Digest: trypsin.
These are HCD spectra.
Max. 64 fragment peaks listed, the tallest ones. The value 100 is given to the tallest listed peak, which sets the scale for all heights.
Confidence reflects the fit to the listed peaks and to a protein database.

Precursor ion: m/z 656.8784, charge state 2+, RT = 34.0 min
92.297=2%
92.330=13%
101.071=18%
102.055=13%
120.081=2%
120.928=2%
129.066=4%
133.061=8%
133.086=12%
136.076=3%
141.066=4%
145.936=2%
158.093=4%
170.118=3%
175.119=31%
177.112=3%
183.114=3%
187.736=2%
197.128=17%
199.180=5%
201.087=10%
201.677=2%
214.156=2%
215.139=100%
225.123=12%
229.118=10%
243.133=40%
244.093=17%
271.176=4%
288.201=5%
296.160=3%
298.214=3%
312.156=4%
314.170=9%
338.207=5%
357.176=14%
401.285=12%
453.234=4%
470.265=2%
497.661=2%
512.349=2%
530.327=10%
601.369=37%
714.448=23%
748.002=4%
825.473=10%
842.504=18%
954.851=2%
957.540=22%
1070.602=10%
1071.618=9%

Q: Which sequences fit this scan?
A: ELLDQIAELLR
Confidence in the match: 99%
Could also be: -

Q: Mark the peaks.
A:
mz,ion
101.071,Q immonium
102.055,a1
158.093,y1-NH3
175.119,y1
201.087,int(AE)
215.139,a2
225.123,b2-H2O
229.118,int(LD)
243.133,b2
244.093,int(DQ)
271.176,y2-NH3
288.201,y2
296.160,int(IAE-H2O)
314.170,int(IAE)
338.207,b3-H2O
357.176,int(LDQ)
401.285,y3
453.234,b4-H2O
470.265,y8-H2O²⁺
530.327,y4
601.369,y5
714.448,y6
825.473,y7-NH3
842.504,y7
957.540,y8
1070.602,y9